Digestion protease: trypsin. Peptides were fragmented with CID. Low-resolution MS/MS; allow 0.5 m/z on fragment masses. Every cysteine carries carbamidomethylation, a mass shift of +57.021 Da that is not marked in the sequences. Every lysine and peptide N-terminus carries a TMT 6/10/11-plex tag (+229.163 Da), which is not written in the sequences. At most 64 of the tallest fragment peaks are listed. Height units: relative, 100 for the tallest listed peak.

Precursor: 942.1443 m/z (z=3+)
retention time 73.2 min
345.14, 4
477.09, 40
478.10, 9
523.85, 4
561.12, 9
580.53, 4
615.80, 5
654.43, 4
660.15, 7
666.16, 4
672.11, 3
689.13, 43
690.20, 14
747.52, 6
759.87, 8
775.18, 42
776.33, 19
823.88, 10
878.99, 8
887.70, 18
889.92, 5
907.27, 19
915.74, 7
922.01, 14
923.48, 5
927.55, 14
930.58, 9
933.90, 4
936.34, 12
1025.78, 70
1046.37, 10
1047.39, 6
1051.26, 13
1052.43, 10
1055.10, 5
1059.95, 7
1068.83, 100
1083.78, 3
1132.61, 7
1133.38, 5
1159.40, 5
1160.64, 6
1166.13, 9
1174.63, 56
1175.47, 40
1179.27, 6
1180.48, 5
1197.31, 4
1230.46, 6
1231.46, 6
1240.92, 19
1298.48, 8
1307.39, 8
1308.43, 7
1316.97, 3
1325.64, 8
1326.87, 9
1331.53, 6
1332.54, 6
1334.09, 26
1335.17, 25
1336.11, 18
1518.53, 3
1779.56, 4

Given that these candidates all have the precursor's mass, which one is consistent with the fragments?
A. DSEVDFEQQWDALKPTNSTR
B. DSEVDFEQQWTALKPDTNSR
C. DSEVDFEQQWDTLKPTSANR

Choice B (DSEVDFEQQWTALKPDTNSR). For the b and y ions, the match counts are 21 for A, 28 for B and 18 for C.

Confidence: near certain, 99%
Peaks accounted for:
mz,ion
477.09,y4
478.10,y4 isotope
523.85,y7++
561.12,b3
615.80,y9++
660.15,b4
666.16,y10++
672.11,y6-NH3
689.13,y6
690.20,y6 isotope
759.87,y11++
775.18,b5
776.33,b5 isotope
823.88,y12++
887.70,y13++
889.92,b13++
936.34,precursor-H2O+++
1025.78,y15++
1046.37,y7
1047.39,y7 isotope
1051.26,b7
1052.43,b7 isotope
1068.83,b14++
1132.61,y17++
1159.40,y8
1174.63,b16++
1179.27,b8
1230.46,y9
1231.46,y19-H2O++
1240.92,y19++
1307.39,b9
1308.43,b9 isotope
1325.64,b19++
1331.53,y10
1332.54,y10 isotope